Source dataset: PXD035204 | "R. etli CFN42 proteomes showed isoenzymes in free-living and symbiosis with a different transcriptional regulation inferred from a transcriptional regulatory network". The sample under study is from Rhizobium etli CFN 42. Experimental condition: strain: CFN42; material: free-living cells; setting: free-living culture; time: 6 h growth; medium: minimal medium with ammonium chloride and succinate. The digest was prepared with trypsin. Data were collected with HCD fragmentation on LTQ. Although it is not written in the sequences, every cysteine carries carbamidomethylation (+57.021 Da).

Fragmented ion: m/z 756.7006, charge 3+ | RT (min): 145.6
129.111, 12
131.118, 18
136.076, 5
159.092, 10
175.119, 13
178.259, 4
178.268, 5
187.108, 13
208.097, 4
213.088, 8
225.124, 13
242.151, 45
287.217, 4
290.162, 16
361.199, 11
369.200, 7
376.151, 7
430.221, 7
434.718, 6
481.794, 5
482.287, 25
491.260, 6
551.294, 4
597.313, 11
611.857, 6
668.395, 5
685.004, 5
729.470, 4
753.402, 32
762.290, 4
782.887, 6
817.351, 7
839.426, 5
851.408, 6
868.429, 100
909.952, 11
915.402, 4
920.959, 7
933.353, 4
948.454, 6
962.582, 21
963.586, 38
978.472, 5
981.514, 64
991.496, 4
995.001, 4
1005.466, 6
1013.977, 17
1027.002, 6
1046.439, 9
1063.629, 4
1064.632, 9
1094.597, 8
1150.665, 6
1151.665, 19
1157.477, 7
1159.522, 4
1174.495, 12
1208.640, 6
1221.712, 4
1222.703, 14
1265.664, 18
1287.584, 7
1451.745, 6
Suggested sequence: LQMGGSDQWGNIIN(+0.98)GVDLGHR (99%)
Modifications: deamidation on N14 | Mass error: +2.1 ppm | Bonds covered: 13 of 20 | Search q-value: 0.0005 | From protein: Tyrosine--tRNA ligase (tyrS, Q2K7Z8)
Peak identities: y_1 = 175.119; y_3 = 369.200; y_4 = 482.287; y_5 = 597.313; y_7 = 753.402; y_8 = 868.429; y_8++ = 434.718; y_9 = 981.514; y_9++ = 491.260; y_10 = 1094.597; y_11 = 1208.640; y_12 = 1265.664; y_13 = 1451.745; y_18++ = 948.454; y_19++ = 1013.977; b_2 = 242.151; b_8 = 817.351; b_11 = 1174.495; b_12 = 1287.584; y_8-NH3 = 851.408; y_19-NH3++ = 1005.466; b_2-NH3 = 225.124; b_11-NH3 = 1157.477; immonium W = 159.092